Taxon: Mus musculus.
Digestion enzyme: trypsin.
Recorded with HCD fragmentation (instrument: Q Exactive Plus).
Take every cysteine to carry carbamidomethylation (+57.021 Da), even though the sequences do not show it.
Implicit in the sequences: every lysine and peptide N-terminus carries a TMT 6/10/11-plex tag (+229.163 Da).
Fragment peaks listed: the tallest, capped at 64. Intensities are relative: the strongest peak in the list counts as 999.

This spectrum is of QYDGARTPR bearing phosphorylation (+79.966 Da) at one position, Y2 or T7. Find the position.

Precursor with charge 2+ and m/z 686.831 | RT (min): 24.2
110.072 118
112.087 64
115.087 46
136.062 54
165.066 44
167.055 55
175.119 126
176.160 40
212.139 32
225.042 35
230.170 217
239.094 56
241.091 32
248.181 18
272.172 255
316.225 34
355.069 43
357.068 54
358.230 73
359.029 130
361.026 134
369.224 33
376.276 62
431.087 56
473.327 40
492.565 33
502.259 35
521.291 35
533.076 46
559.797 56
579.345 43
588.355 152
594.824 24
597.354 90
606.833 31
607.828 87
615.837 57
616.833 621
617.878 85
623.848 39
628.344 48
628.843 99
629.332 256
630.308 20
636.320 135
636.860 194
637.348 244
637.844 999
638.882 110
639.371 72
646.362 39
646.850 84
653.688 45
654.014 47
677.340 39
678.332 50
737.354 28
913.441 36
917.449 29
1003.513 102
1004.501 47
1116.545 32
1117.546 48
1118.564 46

When tested against b2+ at 521.291, b3+ at 636.320 and y6+ at 737.354, the placement at T7 holds and the placement at Y2 does not. The peptide is QYDGART[+79.9663]PR; the site is T7.

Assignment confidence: 99%
Peak annotations: {"y1+": 175.119, "y2+": 272.172, "y6+": 737.354, "b1+": 358.230, "b2+": 521.291, "b3+": 636.320, "y6-H3PO4+": 639.371, "b7-H3PO4+": 1003.513, "b7-H3PO4++": 502.259, "prec-H3PO4++": 637.844, "immonium R-NH3": 112.087, "intact tag": 230.170}